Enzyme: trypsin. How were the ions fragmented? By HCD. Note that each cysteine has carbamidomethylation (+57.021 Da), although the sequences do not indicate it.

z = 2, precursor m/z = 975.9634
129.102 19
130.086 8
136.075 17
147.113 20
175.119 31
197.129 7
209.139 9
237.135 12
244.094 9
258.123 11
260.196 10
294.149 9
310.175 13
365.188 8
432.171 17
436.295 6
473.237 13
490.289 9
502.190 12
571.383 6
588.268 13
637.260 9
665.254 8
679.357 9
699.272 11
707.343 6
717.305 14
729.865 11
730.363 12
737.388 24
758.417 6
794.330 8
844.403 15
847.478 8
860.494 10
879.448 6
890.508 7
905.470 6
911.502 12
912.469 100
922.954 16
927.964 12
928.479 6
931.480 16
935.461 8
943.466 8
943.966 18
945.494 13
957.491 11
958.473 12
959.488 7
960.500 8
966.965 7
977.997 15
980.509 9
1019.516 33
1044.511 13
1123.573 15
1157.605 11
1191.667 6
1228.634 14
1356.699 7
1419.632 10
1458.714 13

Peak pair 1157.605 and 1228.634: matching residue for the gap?
Taking the difference yields 71.029, in agreement with alanine (A), residue mass 71.037.

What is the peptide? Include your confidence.
TSQDYQALTVHDNLAM[Oxidation]K
Estimated probability: 99%

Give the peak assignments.
y1 (147.11), y1-H2O (129.10), precursor-CH4SO++ (943.97), b4 (432.17), imm(Y) (136.08), y7 (844.40), y11 (1228.63), y9 (1044.51), y10 (1157.61), y2 (294.15), y3 (365.19), b7 (794.33), y1-NH3 (130.09), y8 (943.47), precursor-H2O++ (966.97), y12 (1356.70), y6 (707.34)

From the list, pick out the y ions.
y1, y2, y3, y6, y7, y8, y9, y10, y11 and y12.

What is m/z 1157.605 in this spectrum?
m/z 1157.605 is assigned as y10, that is, the last 10 residues (LTVHDNLAMK), charge 1+.

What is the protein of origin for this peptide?
Condensin complex subunit 3 (NCAPG, Q9BPX3), residues 817 to 833.

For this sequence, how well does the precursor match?
The calculated value is m/z 975.9649, and the resulting error is -1.6 ppm.